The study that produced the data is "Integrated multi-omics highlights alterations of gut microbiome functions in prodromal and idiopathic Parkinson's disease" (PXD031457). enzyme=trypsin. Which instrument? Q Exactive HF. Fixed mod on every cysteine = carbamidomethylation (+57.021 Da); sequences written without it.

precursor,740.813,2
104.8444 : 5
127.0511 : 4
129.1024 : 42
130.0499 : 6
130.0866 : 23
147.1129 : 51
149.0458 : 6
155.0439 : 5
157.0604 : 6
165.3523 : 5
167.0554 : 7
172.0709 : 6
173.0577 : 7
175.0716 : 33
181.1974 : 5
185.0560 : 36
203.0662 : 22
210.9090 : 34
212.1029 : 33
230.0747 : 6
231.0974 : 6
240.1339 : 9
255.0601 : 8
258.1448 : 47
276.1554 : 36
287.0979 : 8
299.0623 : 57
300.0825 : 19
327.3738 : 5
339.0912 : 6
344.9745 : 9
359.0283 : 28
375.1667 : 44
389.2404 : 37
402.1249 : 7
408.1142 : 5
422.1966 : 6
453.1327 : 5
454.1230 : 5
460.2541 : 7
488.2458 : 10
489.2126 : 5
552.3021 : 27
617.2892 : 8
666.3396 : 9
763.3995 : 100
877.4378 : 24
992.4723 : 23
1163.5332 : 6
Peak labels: 147.1129 -> y1 +K, 276.1554 -> y2 +E, 389.2404 -> y3 +I, 552.3021 -> y4 +Y, 666.3396 -> y5 +N, 763.3995 -> y6 +P, 877.4378 -> y7 +N, 992.4723 -> y8 +D, 1163.5332 -> y10 +GN, 203.0662 -> b2 +DS, 129.1024 -> y1-H2O, 130.0866 -> y1-NH3, 258.1448 -> y2-H2O, 185.0560 -> b2-H2O, 300.0825 -> b3-H2O, 175.0716 -> a2, 172.0709 -> internal-GN, 173.0577 -> internal-DG, 212.1029 -> internal-NP, 287.0979 -> internal-DGN, 375.1667 -> internal-PNY, 402.1249 -> internal-DGND, 489.2126 -> internal-NPNY, 617.2892 -> internal-PNYIE
Hits:
1) DSDGNDNPNYIEK (almost certain)
Mods: none
Calculated monoisotopic mass: 1479.6114 Da
Intensity explained: 72%
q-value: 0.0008